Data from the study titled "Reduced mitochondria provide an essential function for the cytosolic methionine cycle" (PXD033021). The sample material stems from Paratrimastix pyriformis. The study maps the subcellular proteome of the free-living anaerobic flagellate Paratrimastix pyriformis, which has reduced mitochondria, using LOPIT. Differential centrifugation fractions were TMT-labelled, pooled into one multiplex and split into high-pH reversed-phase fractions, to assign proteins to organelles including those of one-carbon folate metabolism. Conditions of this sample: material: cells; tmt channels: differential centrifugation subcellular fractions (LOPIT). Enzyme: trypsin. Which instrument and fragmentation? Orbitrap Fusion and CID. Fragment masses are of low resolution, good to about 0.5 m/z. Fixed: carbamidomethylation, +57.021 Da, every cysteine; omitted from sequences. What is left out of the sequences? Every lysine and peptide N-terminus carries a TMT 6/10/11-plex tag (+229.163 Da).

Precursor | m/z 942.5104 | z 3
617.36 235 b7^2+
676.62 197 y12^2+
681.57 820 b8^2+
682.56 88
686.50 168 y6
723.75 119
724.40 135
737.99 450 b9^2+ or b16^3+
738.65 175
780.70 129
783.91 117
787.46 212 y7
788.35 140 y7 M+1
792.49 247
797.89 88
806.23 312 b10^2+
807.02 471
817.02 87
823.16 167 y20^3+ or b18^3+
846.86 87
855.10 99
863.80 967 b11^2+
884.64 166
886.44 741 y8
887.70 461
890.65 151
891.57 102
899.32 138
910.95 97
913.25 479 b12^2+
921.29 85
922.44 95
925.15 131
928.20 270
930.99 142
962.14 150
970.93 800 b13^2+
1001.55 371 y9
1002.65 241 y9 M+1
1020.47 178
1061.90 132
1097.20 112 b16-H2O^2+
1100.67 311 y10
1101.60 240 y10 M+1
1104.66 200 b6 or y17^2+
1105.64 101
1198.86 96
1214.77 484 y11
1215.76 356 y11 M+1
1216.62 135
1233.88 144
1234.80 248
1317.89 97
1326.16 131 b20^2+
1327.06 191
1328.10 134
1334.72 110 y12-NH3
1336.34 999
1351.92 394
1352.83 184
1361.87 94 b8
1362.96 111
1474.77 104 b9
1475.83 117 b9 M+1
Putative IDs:
  ETGTKEEQIHNVDVTAQQIAR (very strong)
Mods: only the fixed ones; Elemental formula: C114[13C]8H203N33[15N]2O41; Theoretical neutral mass: 2824.5085 Da; Precursor mass error: +0.3 ppm; Bond coverage: 10 of 20; From protein: Carbamate kinase (PAPYR_6208, A0ABQ8UFR7); Organism: Paratrimastix pyriformis; Neutral mass: 2824.509 Da; Order taken from the database: E1-E7, A16-A20